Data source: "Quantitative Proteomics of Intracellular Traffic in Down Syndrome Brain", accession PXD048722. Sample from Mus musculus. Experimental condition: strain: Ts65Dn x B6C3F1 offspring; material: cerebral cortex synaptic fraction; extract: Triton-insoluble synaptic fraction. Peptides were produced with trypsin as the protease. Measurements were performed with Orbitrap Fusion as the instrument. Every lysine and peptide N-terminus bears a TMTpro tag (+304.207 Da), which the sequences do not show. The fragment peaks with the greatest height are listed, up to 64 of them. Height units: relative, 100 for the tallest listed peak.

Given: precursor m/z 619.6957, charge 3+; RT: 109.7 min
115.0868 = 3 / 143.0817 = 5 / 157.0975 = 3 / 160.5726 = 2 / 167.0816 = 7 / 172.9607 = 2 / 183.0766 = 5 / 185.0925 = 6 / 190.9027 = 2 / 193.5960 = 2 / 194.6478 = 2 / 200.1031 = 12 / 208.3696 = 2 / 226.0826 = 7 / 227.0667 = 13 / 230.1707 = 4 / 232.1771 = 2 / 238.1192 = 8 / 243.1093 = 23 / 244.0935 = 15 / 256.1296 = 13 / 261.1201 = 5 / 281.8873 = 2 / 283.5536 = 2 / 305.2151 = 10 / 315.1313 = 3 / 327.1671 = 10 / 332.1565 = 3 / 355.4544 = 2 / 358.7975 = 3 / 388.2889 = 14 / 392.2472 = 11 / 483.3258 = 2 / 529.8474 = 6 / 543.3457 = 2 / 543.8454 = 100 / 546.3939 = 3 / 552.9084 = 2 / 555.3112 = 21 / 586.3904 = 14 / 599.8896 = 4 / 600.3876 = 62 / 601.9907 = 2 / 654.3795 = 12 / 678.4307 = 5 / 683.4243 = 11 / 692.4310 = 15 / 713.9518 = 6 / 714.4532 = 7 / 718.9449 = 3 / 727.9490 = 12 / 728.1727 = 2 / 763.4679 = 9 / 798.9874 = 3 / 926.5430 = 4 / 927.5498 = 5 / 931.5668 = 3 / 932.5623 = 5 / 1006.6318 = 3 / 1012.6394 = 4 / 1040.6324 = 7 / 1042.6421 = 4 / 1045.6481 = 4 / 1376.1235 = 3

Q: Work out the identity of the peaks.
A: y2 +QN = 261.12 | y3 +A = 332.16 | b1 +S = 392.25 | b2 +Y = 555.31 | b3 +V = 654.38 | b4++ +K = 543.85 | b5++ +L = 600.39 | b7++ +PS = 692.43 | b8++ +A = 727.95 | b9++ +A = 763.47 | b10++ +A = 798.99 | y2-H2O = 243.11 | y2-NH3 = 244.09 | y3-NH3 = 315.13 | b7-H2O++ = 683.42 | b8-H2O++ = 718.94 | int AA-CO = 115.09 | int AA = 143.08 | int PS-CO = 157.10 | int PS-H2O = 167.08 | int PS = 185.09 | int AQ = 200.10 | int PSA-H2O = 238.12 | int PSA = 256.13 | int PSAA = 327.17 | int KL = 546.39 | cleaved tag = 305.22

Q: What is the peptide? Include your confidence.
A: SYVKLPSAAAQN, 99%

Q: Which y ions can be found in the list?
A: y2 and y3.